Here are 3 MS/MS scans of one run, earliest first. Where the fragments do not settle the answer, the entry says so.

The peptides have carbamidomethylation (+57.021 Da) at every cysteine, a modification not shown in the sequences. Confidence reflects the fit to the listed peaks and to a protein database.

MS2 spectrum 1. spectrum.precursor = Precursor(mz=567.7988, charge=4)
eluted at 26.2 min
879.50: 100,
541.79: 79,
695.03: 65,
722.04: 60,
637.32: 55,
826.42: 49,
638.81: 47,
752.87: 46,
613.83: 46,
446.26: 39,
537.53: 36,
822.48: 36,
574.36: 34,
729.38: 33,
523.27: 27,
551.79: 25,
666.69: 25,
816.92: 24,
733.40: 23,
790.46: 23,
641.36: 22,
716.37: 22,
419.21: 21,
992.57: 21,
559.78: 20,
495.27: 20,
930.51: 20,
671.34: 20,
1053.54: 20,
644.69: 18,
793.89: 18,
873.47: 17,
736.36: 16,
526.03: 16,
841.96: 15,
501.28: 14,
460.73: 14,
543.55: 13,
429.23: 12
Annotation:
446.26  y4
574.36  y5
822.48  y7
879.50  y8
992.57  y9
613.83  y11^2+
671.34  y12^2+
752.87  y13^2+
816.92  y14^2+
873.47  y15^2+
695.03  y18^3+
523.27  b5
638.81  b11^2+
429.23  y4-NH3
495.27  a5
Best candidate: NASHLLKYDSM[+15.9949]LGTFKAEVK [99%]
Modifications: oxidation on M11 | Share of listed intensity explained: 46% | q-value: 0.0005 | Order taken from the database: N1-A2, S3-L5, S10-M11, T14-F15, A17-K20

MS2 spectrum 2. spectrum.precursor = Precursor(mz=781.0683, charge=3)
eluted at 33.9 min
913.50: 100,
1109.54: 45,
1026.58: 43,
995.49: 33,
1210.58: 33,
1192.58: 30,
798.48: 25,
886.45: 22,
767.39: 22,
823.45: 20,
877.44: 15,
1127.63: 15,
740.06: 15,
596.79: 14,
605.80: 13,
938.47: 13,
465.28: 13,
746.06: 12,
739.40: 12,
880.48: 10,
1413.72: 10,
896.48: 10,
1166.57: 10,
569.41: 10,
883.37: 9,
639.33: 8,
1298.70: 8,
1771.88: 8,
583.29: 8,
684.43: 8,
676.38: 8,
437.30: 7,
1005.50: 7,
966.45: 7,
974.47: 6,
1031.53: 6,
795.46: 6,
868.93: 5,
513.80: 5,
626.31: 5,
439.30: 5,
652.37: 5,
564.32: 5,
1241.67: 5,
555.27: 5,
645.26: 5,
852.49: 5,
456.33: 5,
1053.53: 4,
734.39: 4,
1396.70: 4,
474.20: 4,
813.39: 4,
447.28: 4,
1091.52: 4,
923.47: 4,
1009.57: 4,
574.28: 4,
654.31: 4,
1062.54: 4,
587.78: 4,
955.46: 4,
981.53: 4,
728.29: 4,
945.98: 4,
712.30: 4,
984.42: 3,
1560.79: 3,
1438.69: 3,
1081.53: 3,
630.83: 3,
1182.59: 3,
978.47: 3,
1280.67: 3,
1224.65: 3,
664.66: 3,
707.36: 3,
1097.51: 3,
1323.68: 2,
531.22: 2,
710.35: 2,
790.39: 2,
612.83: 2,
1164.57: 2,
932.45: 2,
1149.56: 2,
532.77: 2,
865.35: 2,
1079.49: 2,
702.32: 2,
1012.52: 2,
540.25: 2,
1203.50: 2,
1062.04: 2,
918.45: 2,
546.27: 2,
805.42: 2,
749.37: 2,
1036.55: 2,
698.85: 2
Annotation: none
Best candidate: not identified

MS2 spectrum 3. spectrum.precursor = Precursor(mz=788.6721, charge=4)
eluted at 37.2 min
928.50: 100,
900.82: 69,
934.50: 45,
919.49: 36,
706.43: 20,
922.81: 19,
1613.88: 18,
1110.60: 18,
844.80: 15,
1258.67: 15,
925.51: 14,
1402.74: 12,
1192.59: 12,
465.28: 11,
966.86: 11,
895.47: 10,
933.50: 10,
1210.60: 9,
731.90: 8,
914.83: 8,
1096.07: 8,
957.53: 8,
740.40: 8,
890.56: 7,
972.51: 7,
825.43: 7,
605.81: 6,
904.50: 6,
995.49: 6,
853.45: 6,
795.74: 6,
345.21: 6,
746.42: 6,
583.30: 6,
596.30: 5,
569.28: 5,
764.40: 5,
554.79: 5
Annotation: none
Best candidate: no peptide assigned

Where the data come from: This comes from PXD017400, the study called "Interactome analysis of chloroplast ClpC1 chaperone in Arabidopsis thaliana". Sample from Arabidopsis thaliana. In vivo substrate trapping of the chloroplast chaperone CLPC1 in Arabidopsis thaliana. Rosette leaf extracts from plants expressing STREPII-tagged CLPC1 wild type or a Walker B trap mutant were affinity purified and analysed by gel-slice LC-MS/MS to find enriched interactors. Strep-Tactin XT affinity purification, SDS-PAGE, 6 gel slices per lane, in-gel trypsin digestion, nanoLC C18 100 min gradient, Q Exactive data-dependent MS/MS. Recorded for this sample: material: rosette leaf, StrepTactin affinity eluate. The proteins underwent trypsin digestion. MS used: Q Exactive.